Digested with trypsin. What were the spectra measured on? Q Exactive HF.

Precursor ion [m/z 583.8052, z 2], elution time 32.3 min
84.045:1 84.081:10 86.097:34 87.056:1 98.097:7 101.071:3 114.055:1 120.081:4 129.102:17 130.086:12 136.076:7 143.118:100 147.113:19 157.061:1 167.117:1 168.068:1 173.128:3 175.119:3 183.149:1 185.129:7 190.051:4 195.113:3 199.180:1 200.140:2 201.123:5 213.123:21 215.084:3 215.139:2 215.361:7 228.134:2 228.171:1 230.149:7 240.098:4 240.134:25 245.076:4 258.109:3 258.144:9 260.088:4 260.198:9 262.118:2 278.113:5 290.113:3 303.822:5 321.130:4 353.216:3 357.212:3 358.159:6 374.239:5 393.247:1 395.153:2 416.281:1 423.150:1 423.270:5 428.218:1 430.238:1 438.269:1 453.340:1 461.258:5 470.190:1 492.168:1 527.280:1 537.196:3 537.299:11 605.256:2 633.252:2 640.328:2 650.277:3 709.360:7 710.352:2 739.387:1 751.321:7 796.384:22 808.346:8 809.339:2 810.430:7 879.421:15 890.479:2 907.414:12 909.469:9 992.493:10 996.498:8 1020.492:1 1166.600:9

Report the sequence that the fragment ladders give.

Precursor neutral mass is 1165.596 Da (m/z 583.8052, charge state 2+).

y series (read from the C-terminus; start 19.018, water plus a proton):
y1 147.113: +128.095 = K
y2 260.198: +113.085 = L/I
y3 374.239: +114.041 = N
y4 537.299: +163.060 = Y
y? 796.384: +259.085 = tentatively C(+57.02) + V, or M + Q, order unknown
y? 909.469: +113.085 = L/I
y? 996.498: +87.029 = S
MH+ exceeds the last y ion by 170.11, corresponding to L/I with the terminal +57.02

b ions: N-terminus first, starting mass one proton (1.007):
b2 258.144: +257.137 = tentatively E + K, or R + T, order unknown
b? 907.414: +649.270 = a stretch of undetermined residues
b? 1020.492: +113.078 = L/I
Spacing between the final b ion and MH+ minus water: 128.10 = K

Partial sequence: [Carbamidomethyl]-LSL<259.085>YNLK. Leu and Ile weigh the same, so both are written L.

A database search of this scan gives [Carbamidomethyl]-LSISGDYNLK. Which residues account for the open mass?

259.085 = SGD (calculated 259.080)
Total: 1165.598 Da calculated, 1165.596 Da from the precursor.

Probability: 0.90
Ion assignments: 147.113 (y1), 260.198 (y2), 374.239 (y3), 537.299 (y4), 796.384 (y7), 909.469 (y8), 996.498 (y9), 258.144 (b2), 907.414 (b8), 1020.492 (b9), 129.102 (y1-H2O), 130.086 (y1-NH3), 357.212 (y3-NH3), 240.134 (b2-H2O), 353.216 (b3-H2O), 143.118 (a1), 230.149 (a2), 879.421 (a8), 1166.600 (parent), 173.128 (int(SI-CO)), 200.140 (int(NL-CO)), 201.123 (int(SI)), 228.134 (int(NL)), 260.088 (int(SGD)), 278.113 (int(YN)), 423.150 (int(SGDY)), 84.081 (imm K-NH3), 86.097 (imm L/I), 87.056 (imm N), 136.076 (imm Y)